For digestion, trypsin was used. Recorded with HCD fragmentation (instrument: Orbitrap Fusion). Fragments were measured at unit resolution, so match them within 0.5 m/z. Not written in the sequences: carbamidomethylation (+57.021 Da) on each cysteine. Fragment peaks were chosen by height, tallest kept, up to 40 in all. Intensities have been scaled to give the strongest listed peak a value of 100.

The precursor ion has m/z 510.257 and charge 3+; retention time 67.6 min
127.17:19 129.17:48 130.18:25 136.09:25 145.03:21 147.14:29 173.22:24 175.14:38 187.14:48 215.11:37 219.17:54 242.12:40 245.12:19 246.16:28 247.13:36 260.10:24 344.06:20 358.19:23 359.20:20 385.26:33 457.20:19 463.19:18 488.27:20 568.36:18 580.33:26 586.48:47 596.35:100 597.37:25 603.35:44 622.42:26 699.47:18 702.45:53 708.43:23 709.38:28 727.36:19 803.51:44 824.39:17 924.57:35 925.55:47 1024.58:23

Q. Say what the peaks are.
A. 175.14 (y1 +R), 580.33 (y4 +YIE), 708.43 (y5 +K), 924.57 (y7 +TD), 463.19 (y7^2), 145.03 (b2 +GS), 260.10 (b3 +D), 727.36 (y12-H2O^2), 127.17 (b2-H2O), 242.12 (b3-H2O), 488.27 (b5-H2O), 136.09 (Imm-Y)

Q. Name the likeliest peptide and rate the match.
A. GSDVFVTDKYIER
How sure: firm

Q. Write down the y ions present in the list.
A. y1, y4, y5 and y7.